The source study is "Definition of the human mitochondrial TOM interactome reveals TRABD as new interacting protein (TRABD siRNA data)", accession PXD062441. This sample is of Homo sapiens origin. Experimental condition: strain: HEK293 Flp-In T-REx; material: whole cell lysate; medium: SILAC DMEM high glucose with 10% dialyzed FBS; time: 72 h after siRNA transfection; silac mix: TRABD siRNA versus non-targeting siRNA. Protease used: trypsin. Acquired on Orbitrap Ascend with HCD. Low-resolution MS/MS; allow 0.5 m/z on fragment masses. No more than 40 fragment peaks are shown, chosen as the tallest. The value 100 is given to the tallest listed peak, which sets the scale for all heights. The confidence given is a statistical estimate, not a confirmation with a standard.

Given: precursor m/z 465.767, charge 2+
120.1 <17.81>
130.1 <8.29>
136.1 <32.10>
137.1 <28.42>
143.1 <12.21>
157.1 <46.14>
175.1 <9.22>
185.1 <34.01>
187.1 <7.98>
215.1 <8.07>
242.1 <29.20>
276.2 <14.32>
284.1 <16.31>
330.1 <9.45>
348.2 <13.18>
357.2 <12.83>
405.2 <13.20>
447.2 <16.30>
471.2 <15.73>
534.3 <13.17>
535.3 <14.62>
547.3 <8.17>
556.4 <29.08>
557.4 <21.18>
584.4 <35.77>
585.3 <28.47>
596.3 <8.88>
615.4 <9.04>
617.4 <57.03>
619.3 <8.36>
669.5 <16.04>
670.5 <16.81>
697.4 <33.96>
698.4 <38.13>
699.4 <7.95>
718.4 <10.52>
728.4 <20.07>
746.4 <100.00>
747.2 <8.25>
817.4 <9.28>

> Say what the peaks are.
136.1: immonium Y, 157.1: a2, 185.1: y1 or b2, 330.1: y2-H2O, 348.2: y2, 447.2: y3, 617.4: y5, 728.4: b7-H2O or y6-H2O, 746.4: y6

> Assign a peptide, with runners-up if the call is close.
ALEGLVYR(+10.01)
Estimated probability: 0.99
Alternative assignments: none close